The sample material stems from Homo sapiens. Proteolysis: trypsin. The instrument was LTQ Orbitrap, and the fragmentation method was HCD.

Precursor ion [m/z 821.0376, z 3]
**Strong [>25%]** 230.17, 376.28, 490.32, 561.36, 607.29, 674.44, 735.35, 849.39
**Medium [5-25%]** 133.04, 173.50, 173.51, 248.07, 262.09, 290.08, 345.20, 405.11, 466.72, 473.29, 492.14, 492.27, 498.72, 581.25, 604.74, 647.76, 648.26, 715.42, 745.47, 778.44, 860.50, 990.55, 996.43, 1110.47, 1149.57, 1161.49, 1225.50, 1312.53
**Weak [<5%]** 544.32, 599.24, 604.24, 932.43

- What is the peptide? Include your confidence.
  (tmt)-DFDQNM(ox)NDSC(cam)EDALANK(tmt)
Match confidence: near certain
Competing matches: nothing close

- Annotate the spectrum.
  376.28 y1 | 490.32 y2 | 561.36 y3 | 674.44 y4 | 745.47 y5 | 860.50 y6 | 1149.57 y8 | 345.20 b1 | 492.27 b2 | 607.29 b3 | 735.35 b4 | 849.39 b5 | 996.43 b6 | 1110.47 b7 | 1225.50 b8 | 1312.53 b9 | 473.29 y2-NH3 | 544.32 y3-NH3 | 932.43 b6-CH4SO | 1161.49 b8-CH4SO | 248.07 internal SC(cam) | 262.09 internal NM(ox) | 290.08 internal C(cam)E | 405.11 internal C(cam)ED | 492.14 internal DSC(cam)E | 133.04 immonium C(cam) | 230.17 intact tag